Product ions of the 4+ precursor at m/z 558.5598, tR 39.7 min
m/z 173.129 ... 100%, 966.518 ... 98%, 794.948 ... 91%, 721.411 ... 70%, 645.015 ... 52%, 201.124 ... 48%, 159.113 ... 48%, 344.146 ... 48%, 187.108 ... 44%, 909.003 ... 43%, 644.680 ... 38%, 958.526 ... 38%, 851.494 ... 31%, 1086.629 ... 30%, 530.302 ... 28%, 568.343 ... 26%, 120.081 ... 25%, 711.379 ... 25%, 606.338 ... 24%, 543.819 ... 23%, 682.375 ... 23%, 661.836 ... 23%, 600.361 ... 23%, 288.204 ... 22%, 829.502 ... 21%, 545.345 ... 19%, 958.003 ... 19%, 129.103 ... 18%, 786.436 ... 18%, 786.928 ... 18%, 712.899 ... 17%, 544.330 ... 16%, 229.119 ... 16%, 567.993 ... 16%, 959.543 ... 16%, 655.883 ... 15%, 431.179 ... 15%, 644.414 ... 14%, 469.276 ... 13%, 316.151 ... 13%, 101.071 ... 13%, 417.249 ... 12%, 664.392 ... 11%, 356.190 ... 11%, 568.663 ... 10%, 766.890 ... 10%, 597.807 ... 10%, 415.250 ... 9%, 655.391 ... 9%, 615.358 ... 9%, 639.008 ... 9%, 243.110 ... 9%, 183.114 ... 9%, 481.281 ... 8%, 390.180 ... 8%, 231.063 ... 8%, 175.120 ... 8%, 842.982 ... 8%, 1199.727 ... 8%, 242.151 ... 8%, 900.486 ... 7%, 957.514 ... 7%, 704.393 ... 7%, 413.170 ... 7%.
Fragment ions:
* 175.120 = y1
* 288.204 = y2
* 417.249 = y3
* 545.345 = y4
* 644.414 = y5
* 829.502 = y7
* 415.250 = y7++
* 958.526 = y8
* 1086.629 = y9
* 543.819 = y9++
* 1199.727 = y10
* 600.361 = y10++
* 664.392 = y11++
* 721.411 = y12++
* 481.281 = y12+++
* 794.948 = y13++
* 530.302 = y13+++
* 851.494 = y14++
* 567.993 = y14+++
* 909.003 = y15++
* 606.338 = y15+++
* 966.518 = y16++
* 644.680 = y16+++
* 682.375 = y17+++
* 711.379 = y18+++
* 187.108 = b2
* 655.391 = y11-H2O++
* 655.883 = y11-NH3++
* 712.899 = y12-NH3++
* 786.436 = y13-NH3++
* 842.982 = y14-NH3++
* 900.486 = y15-NH3++
* 957.514 = y16-H2O++
* 958.003 = y16-NH3++
* 159.113 = a2
* 173.129 = int SL-CO
* 183.114 = int SL-H2O
* 201.124 = int SL
* 229.119 = int LD
* 231.063 = int DD
* 242.151 = int QI
* 243.110 = int NQ
* 316.151 = int SLD
* 344.146 = int LDD
* 390.180 = int FNQ
* 431.179 = int SLDD
* 101.071 = imm(Q)
* 120.081 = imm(F)
* 645.015 = y16+++ 13C
Suggested sequence: VSLDDLFNQIKEGQVKELR (confidence 99%)
Mods: none
Formula: C98H163N27O32
Precursor error: +6.4 ppm
Backbone bonds with an ion: 17 of 18
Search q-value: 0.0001
Source protein: Translation initiation factor IF-2 (infB, A0A1M6B4N7)
Precursor neutral mass: 2230.210 Da

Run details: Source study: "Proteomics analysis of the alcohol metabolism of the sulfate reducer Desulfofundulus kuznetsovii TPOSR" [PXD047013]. The specimen is from Desulfofundulus sp. TPOSR. Recorded for this sample: strain: TPOSR (DSM 110707); genome: GCF_011393055.1; material: cells; treatment: lactate (20 mM) as electron donor; time: mid-exponential phase. The protein sample was treated with trypsin for digestion. Spectra were recorded on Orbitrap Exploris 480 using HCD fragmentation.